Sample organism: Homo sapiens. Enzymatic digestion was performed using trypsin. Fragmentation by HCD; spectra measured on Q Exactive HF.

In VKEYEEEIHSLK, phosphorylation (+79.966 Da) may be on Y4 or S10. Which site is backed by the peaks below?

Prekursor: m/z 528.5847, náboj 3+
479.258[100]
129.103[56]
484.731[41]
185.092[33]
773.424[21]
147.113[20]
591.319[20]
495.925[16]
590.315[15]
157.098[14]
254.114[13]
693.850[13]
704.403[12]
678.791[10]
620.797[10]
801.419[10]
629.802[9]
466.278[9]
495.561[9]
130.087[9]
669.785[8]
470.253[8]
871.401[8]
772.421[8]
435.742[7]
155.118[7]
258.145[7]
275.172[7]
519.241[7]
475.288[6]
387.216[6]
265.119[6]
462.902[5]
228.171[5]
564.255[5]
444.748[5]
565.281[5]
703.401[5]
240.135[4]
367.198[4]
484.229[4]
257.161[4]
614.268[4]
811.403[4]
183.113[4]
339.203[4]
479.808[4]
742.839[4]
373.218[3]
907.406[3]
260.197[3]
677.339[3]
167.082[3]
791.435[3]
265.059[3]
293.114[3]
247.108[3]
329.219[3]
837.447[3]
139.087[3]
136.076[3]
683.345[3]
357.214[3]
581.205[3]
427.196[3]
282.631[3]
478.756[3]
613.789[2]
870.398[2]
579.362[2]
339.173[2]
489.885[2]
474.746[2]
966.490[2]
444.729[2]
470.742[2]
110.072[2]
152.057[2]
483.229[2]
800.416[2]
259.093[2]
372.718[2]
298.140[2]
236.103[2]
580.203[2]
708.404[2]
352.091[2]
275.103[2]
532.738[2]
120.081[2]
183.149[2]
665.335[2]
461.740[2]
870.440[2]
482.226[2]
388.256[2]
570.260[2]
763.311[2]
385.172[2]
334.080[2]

Localization to S10 is in line with y4 at 564.255, y5 at 677.339 and b7 at 907.406; localization to Y4 is not. Answer: S10 (VKEYEEEIHS(+79.97)LK).

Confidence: 0.99
Explained peaks:
147.113	y1
260.197	y2
427.196	y3
564.255	y4
282.631	y4^2
677.339	y5
339.173	y5^2
532.738	y8^2
614.268	y9^2
678.791	y10^2
742.839	y11^2
495.561	y11^3
228.171	b2
357.214	b3
907.406	b7
129.103	y1-H2O
130.087	y1-NH3
466.278	y4-H3PO4
579.362	y5-H3PO4
708.404	y6-H3PO4
837.447	y7-H3PO4
966.490	y8-H3PO4
565.281	y9-H3PO4^2
629.802	y10-H3PO4^2
669.785	y10-H2O^2
693.850	y11-H3PO4^2
339.203	b3-H2O
613.789	b10-H3PO4^2
329.219	a3
495.925	prec-H3PO4^3
110.072	imm(H)
136.076	imm(Y)